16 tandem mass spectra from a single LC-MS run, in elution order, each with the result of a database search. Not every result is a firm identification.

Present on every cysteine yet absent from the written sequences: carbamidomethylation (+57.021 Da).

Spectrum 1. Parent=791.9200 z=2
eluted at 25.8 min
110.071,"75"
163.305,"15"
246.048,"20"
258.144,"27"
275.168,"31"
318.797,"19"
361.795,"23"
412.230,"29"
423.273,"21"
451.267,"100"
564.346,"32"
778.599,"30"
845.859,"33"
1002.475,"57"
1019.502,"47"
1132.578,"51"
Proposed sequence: LSLHIQSASYAHQK
Chance of being right: 90%
Bond coverage: 4 of 13; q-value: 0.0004
Annotation:
imm(H): 110.071
y2-NH3: 258.144
y2: 275.168
y3: 412.230
a4: 423.273
b4: 451.267
b5: 564.346
y9-NH3: 1002.475
y9: 1019.502
y10: 1132.578

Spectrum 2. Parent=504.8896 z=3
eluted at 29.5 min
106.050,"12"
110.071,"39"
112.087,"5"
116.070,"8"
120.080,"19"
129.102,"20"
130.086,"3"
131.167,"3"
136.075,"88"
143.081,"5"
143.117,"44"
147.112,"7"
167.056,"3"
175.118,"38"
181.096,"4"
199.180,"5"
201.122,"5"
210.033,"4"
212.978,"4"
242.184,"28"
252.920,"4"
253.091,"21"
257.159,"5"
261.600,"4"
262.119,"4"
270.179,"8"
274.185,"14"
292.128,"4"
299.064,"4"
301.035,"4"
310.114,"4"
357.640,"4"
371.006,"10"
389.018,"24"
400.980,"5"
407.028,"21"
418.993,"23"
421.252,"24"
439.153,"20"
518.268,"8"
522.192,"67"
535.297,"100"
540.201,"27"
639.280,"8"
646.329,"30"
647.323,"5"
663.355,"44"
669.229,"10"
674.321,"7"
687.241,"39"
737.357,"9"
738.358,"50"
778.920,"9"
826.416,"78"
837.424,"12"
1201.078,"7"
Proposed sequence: HDGETM(ox)YQNFVR
Chance of being right: 99%
Bond coverage: 10 of 11; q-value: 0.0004
Annotation:
imm(H): 110.071
imm(R-NH3): 112.087
imm(F): 120.080
imm(Y): 136.075
y1: 175.118
b2: 253.091
y2-NH3: 257.159
b5-H2O 2+: 261.600
int NF: 262.119
y2: 274.185
int YQ: 292.128
b3: 310.114
y3: 421.252
b4: 439.153
y4-NH3: 518.268
b5-H2O: 522.192
y4: 535.297
b5: 540.201
y5-NH3: 646.329
y5: 663.355
b6-H2O: 669.229
b6: 687.241
y6: 826.416

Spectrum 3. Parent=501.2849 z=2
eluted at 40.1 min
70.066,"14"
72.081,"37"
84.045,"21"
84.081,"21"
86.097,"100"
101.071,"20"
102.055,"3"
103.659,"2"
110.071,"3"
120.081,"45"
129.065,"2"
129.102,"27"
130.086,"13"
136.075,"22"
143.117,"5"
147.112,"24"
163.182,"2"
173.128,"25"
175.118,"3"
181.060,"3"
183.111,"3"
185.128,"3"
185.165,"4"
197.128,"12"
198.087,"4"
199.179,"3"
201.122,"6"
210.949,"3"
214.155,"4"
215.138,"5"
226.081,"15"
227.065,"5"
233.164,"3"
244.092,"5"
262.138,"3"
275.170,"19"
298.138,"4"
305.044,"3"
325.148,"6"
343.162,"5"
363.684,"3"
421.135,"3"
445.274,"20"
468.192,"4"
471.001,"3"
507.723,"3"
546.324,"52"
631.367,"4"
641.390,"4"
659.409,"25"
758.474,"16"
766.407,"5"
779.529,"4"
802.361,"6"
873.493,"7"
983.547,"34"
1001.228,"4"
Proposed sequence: QDVLTGLGAK
Chance of being right: 99%
Bond coverage: 7 of 9; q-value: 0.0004
Annotation:
imm(V): 72.081
imm(Q-NH3): 84.045
imm(K-NH3): 84.081
imm(L/I): 86.097
a1: 101.071
int GA: 129.065
y1-H2O: 129.102
y1-NH3: 130.086
y1: 147.112
int LT-H2O: 197.128
y2-NH3: 201.122
int LT: 215.138
b2-H2O: 226.081
b2-NH3: 227.065
b2: 244.092
y3: 275.170
b3-H2O: 325.148
b3: 343.162
y5: 445.274
y6: 546.324
y7-H2O: 641.390
y7: 659.409
y8: 758.474
b8-H2O: 766.407
y9: 873.493

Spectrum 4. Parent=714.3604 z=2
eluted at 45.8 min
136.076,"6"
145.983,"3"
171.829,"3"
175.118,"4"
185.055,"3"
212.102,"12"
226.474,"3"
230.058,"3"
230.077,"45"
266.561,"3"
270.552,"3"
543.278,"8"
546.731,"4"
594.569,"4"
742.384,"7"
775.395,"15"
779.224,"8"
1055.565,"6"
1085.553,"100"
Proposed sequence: DNIPNVTEEQIR
Chance of being right: 90%
Bond coverage: 4 of 11; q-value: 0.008
Annotation:
y1: 175.118
int PN: 212.102
b2: 230.077
y9 2+: 543.278
y6: 775.395
y9: 1085.553

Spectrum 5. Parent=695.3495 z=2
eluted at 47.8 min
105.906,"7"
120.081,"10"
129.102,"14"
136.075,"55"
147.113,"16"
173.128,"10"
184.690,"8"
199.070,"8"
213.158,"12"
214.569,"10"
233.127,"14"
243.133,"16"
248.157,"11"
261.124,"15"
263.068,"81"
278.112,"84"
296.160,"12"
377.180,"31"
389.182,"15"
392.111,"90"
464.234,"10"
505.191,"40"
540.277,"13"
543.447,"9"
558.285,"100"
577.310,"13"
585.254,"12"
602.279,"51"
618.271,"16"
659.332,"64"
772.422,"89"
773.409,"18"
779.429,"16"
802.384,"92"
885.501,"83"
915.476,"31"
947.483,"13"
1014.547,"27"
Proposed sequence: M(ox)DELLLTPEGQK
Chance of being right: 99%
Bond coverage: 7 of 11; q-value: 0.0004
Annotation:
y1-H2O: 129.102
y1: 147.113
b2-CH4SO: 199.070
int EL: 243.133
b2: 263.068
b3: 392.111
b4: 505.191
y5-H2O: 540.277
y5: 558.285
b5: 618.271
y6: 659.332
y7: 772.422
y8: 885.501

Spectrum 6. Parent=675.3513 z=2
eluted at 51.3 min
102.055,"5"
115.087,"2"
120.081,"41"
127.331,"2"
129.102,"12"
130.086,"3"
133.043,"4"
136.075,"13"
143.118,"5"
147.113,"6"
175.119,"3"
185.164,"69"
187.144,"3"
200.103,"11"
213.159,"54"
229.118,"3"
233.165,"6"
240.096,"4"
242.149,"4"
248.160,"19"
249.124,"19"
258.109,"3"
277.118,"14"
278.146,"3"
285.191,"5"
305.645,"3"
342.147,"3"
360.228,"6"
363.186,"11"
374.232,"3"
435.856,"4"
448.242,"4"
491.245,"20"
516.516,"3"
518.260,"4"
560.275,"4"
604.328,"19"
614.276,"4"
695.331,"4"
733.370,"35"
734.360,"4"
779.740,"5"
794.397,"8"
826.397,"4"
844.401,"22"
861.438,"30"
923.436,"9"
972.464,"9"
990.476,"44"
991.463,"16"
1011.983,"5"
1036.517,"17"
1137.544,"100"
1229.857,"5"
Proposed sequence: VLFEQELQDTK
Chance of being right: 99%
Bond coverage: 9 of 10; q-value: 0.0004
Annotation:
imm(E): 102.055
imm(F): 120.081
y1-H2O: 129.102
y1-NH3: 130.086
y1: 147.113
a2: 185.164
b2: 213.159
int EQ-H2O: 240.096
int LQ: 242.149
y2: 248.160
int FE-CO: 249.124
int EQ: 258.109
int FE: 277.118
b3: 360.228
y3: 363.186
y4: 491.245
int LFEQ: 518.260
y9-H2O 2+: 560.275
y5: 604.328
y6: 733.370
y7-NH3: 844.401
y7: 861.438
y8-H2O: 972.464
y8: 990.476
y9: 1137.544

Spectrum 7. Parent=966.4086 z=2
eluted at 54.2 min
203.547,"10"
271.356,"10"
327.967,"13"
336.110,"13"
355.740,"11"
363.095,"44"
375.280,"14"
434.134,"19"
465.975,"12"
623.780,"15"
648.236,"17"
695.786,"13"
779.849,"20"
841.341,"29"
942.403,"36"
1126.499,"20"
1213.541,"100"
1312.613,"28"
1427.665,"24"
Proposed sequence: CSDAADVSALTSANCFDK
Chance of being right: 90%
Bond coverage: 8 of 17; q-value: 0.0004
Annotation:
b3: 363.095
b4: 434.134
y7: 841.341
y8: 942.403
y10: 1126.499
y11: 1213.541
y12: 1312.613
y13: 1427.665

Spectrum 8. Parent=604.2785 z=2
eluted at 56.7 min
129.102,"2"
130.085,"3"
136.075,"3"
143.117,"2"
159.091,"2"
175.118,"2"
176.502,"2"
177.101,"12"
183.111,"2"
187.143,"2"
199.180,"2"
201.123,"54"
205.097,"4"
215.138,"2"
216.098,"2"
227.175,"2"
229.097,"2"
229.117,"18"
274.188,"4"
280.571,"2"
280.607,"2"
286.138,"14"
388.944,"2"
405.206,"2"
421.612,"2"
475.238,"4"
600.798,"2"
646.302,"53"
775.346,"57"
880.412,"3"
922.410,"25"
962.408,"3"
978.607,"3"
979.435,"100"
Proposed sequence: DLGFEGNWNR
Chance of being right: 99%
Bond coverage: 6 of 9; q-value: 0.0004
Annotation:
imm(W): 159.091
y1: 175.118
int GF-CO: 177.101
a2: 201.123
int GF: 205.097
b2: 229.117
b3: 286.138
y3: 475.238
y5: 646.302
y6: 775.346
y7: 922.410
y8-NH3: 962.408
y8: 979.435

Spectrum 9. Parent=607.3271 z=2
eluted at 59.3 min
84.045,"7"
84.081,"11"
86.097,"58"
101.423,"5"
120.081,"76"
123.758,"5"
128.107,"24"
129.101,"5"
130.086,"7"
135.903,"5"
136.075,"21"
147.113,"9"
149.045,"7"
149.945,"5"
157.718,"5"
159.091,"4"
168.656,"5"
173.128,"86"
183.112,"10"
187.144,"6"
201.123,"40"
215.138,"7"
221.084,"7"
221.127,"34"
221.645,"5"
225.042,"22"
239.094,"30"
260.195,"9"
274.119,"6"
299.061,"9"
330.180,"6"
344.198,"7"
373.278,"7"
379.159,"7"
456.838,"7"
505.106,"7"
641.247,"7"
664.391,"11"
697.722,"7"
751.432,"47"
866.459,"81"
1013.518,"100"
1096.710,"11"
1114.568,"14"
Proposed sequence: VTFDSGYAILK
Chance of being right: 99%
Bond coverage: 8 of 10; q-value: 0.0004
Annotation:
imm(K-NH3): 84.081
imm(L/I): 86.097
imm(F): 120.081
y1-H2O: 129.101
y1-NH3: 130.086
imm(Y): 136.075
y1: 147.113
a2: 173.128
b2-H2O: 183.112
b2: 201.123
y2: 260.195
b3-H2O: 330.180
y3: 373.278
int SGYA: 379.159
y6: 664.391
y7: 751.432
y8: 866.459
y9: 1013.518
y10: 1114.568

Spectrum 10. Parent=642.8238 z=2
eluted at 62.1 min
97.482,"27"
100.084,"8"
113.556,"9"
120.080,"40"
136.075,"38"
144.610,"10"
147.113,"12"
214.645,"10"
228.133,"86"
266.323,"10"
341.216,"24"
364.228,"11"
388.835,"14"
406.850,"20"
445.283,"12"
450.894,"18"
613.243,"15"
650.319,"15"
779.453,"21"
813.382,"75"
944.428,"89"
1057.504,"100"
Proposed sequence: INLMYQFAER
Chance of being right: 90%
Bond coverage: 4 of 9; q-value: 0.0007
Annotation:
imm(F): 120.080
imm(Y): 136.075
b2: 228.133
b3: 341.216
y5: 650.319
y6: 813.382
y7: 944.428
y8: 1057.504

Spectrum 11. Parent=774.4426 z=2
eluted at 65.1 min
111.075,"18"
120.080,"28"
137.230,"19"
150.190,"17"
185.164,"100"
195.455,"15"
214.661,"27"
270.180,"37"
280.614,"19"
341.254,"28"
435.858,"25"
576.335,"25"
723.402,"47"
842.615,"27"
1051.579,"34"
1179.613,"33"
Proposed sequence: VIGVQNTLFTIQSK
Chance of being right: 90%
Bond coverage: 4 of 13; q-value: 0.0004
Annotation:
imm(F): 120.080
a2: 185.164
b3: 270.180
y5: 576.335
y6: 723.402
y9: 1051.579

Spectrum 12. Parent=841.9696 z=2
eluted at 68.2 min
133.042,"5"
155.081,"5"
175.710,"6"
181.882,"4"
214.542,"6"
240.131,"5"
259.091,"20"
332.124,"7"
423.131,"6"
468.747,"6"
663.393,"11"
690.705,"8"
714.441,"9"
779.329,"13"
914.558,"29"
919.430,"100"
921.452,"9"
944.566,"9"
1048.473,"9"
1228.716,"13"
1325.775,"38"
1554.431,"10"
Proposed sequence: EEVPSGGIVTGIGLINK
Chance of being right: 90%
Bond coverage: 5 of 16; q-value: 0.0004
Annotation:
b2: 259.091
y14 2+: 663.393
y7: 714.441
y9: 914.558
y13: 1228.716
y14: 1325.775

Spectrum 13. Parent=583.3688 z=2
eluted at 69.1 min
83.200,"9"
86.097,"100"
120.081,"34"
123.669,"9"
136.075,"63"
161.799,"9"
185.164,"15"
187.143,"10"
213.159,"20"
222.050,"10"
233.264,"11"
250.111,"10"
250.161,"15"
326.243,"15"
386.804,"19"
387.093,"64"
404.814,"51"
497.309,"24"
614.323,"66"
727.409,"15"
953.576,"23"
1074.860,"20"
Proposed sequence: IVIILPDNIR
Chance of being right: 90%
Bond coverage: 4 of 9; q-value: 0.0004
Annotation:
imm(L/I): 86.097
a2: 185.164
b2: 213.159
b3: 326.243
y5: 614.323
y6: 727.409
y8: 953.576

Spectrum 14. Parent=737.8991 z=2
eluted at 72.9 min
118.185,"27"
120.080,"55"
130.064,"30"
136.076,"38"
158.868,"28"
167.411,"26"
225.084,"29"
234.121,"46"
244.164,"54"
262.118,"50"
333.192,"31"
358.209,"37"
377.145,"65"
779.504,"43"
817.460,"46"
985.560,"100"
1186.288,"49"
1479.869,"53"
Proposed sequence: NFDISQVSLLNPK
Chance of being right: 90%
Bond coverage: 5 of 12; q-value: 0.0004
Annotation:
imm(F): 120.080
a2: 234.121
y2: 244.164
b2: 262.118
y3: 358.209
b3: 377.145
y9: 985.560

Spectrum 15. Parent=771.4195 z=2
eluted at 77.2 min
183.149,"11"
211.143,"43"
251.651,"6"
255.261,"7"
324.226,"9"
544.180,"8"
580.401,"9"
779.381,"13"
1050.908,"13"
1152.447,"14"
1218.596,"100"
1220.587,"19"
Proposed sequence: LPIPGNLYAELADR
Chance of being right: 60%
Alternative assignments: none of these 40%
Annotation:
a2: 183.149
b2: 211.143
b3: 324.226
y11: 1218.596

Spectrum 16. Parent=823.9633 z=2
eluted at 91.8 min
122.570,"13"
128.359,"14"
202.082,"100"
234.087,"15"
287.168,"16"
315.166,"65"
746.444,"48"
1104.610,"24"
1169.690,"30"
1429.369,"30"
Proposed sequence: SNLVGM(ox)GILPLEFLK
Chance of being right: 60%
Alternative assignments: none of these 40%
Annotation:
b2: 202.082
a3: 287.168
b3: 315.166
y6: 746.444
y11-CH4SO: 1169.690

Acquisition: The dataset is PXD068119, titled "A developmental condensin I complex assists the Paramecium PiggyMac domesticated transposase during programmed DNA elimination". The material is from Paramecium tetraurelia. The study asks how the Paramecium PiggyMac (Pgm) domesticated transposase and its PgmL partners are targeted during programmed DNA elimination. Proximity labelling proteomes of Pgm and PgmL4a revealed condensin I subunits, and immunoprecipitations of a developmental condensin tested its physical links to the cleavage machinery. Proximity-labelled proteins separated in gel; plugs destained, reduced (DTT), alkylated (IAA), trypsin digested, ZipTip desalted; nano-LC C18 98-min gradient on Q Exactive Plus, positive mode, Top20 HCD DDA. Protein digestion was performed with trypsin.